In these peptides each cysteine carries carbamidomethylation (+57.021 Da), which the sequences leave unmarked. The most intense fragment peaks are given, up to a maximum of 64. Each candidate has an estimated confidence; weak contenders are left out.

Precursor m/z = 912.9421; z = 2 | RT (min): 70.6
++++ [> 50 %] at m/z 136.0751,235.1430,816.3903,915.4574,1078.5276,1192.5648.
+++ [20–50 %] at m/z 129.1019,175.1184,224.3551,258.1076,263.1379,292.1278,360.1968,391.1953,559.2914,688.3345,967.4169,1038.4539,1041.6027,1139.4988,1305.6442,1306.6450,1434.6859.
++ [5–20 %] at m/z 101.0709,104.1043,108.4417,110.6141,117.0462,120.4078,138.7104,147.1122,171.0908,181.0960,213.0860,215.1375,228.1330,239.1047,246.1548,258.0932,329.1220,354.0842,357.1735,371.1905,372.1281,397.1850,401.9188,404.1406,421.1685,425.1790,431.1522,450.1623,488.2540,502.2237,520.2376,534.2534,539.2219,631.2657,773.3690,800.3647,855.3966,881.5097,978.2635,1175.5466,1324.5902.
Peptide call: VYQELNYVQEAQNAR [90%]
PTMs: none
Chemical formula: C79H121N23O27
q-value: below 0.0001
Observed mass: 1823.870 Da
Order not fixed by the main ion series: V1-Y2
What each peak is: 1192.5648 y10 | 816.3903 y7 | 915.4574 y8 | 1078.5276 y9 | 136.0751 Y immonium | 235.1430 a2 | 391.1953 b3 | 688.3345 y6 | 1306.6450 y11+i | 258.1076 int(QE) | 292.1278 int(YQ) | 559.2914 y5 | 175.1184 y1 | 1305.6442 y11 | 263.1379 b2 | 1434.6859 y12 | 360.1968 y3 | 520.2376 b4 | 101.0709 Q immonium | 421.1685 int(YQE) | 534.2534 int(YQEL) | 488.2540 y4 | 1175.5466 y10-NH3 | 371.1905 int(QEL) | 246.1548 y2 | 228.1330 int(LN) | 773.3690 y13-NH3^2 | 357.1735 int(ELN) | 502.2237 b4-H2O

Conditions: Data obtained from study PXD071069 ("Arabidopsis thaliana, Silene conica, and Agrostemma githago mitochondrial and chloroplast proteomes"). Proteolysis: trypsin. The peptide ions were fragmented by HCD; the mass spectrometer was Q Exactive HF.